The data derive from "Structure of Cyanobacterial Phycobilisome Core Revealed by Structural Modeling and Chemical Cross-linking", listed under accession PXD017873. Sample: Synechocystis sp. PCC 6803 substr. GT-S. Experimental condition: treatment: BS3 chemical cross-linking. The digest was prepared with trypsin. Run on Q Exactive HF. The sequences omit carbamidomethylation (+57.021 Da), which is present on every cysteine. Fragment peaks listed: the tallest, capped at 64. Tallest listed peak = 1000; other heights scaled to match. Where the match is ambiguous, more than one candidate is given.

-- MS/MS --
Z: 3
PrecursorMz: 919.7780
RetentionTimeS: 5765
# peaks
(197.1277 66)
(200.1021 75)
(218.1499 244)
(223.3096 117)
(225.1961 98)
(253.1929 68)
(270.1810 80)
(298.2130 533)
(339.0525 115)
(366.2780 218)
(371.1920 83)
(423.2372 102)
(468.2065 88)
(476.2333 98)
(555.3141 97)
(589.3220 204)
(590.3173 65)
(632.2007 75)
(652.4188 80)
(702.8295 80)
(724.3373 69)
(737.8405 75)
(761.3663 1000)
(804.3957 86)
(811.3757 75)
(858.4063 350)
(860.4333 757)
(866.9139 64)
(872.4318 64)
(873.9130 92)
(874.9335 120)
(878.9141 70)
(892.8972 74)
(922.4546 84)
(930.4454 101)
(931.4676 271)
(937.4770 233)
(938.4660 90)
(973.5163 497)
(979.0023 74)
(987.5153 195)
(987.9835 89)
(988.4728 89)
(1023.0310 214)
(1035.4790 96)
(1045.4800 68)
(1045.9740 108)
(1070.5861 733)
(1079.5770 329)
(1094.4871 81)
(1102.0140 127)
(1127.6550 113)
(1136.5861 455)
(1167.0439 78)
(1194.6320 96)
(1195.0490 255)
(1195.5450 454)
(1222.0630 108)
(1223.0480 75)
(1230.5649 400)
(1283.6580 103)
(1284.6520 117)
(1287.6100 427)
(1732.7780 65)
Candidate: AILAGELDDLPEQAFYLVGDIEEAK with a calcium ion in place of two protons (+37.947 Da) (unlocalised), 90%
Protein match: ATP synthase subunit beta (atpD, P26527); Protein positions: 450-474; Species: Synechocystis sp.
Explained peaks:
218.1499 → y2
476.2333 → y4
589.3220 → y5
761.3663 → y7
860.4333 → y8
973.5163 → y9
1136.5861 → y10
1283.6580 → y11
873.9130 → y15^2+
930.4454 → y16^2+
1045.4800 → y18^2+
1102.0140 → y19^2+
1195.0490 → y21^2+
1230.5649 → y22^2+
858.4063 → y23^3+
298.2130 → b3
555.3141 → b6
1222.0630 → y22-NH3^2+
200.1021 → QA internal
270.1810 → LVG internal
371.1920 → LAGE internal
1045.9740 → y18^2+ 13C
1195.5450 → y21^2+ 13C
1284.6520 → y11 13C